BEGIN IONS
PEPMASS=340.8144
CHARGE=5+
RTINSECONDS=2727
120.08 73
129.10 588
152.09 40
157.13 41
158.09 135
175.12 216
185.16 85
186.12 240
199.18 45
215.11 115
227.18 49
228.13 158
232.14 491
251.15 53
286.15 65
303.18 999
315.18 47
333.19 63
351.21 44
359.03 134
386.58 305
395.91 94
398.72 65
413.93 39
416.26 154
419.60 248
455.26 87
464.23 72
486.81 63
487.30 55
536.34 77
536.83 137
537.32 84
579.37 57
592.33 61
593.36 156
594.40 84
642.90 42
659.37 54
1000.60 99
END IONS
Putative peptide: GKFMKPGKVVLVLAGR (prob. 0.99)
Precursor error: +1.5 ppm; Share of listed intensity explained: 55%; Organism: Homo sapiens; Measured neutral mass: 1699.036 Da
Peaks accounted for: {"immonium F": 120.08, "y3++": 152.09, "y1-NH3": 158.09, "y1": 175.12, "b2": 186.12, "y2-NH3": 215.11, "y2": 232.14, "y3-NH3": 286.15, "y3": 303.18, "b3-H2O": 315.18, "b3": 333.19, "b11+++": 395.91, "y4": 416.26, "b4": 464.23, "b5": 592.33, "b11++": 593.36, "internal-PGKVVL": 594.40, "b12++": 642.90}

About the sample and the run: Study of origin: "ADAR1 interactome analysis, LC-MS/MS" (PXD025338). Origin (species): Homo sapiens. Sample details: strain: HEK-293T; material: cells. The digest was prepared with trypsin. MS2 spectra: HCD, acquired on Q Exactive.